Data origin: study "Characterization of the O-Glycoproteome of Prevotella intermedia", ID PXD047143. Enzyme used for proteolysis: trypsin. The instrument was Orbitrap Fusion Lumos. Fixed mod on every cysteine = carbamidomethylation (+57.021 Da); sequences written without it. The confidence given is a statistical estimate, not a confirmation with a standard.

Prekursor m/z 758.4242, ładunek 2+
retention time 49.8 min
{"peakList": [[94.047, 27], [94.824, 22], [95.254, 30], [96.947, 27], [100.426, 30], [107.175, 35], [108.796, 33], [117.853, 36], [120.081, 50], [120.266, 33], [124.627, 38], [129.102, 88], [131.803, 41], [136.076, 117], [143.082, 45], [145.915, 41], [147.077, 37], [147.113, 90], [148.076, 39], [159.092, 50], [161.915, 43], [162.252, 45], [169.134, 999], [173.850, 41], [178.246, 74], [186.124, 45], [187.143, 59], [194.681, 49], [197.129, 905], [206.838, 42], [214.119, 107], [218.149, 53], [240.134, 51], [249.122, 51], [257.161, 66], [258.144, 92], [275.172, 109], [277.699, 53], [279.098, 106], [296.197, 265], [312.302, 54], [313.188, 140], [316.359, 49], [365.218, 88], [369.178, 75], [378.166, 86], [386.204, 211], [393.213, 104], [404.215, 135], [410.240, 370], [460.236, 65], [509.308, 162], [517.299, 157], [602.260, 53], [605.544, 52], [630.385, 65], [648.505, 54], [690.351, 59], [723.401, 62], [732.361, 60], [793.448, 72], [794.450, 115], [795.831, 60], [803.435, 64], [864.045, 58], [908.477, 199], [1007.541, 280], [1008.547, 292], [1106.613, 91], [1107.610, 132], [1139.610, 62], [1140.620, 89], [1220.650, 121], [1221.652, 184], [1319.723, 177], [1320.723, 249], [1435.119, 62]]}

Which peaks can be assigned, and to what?
y1-H2O = 129.102, imm. Y = 136.076, y1 = 147.113, a2 = 169.134, int VN-CO = 186.124, b2 = 197.129, int VN = 214.119, y2-H2O = 257.161, y2-NH3 = 258.144, y2 = 275.172, int DY = 279.098, b3 = 296.197, int VVN = 313.188, int VDY = 378.166, y3-H2O = 386.204, b4-NH3 = 393.213, y3 = 404.215, b4 = 410.240, b5 = 509.308, y4 = 517.299, y5 = 630.385, b7 = 723.401, y6 = 793.448, y7 = 908.477, y8 = 1007.541, y8 isotope = 1008.547, y9 = 1106.613, y10 = 1220.650, y11 = 1319.723, y11 isotope = 1320.723

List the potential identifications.
#1 PVVNVVDYLIEQK: near certain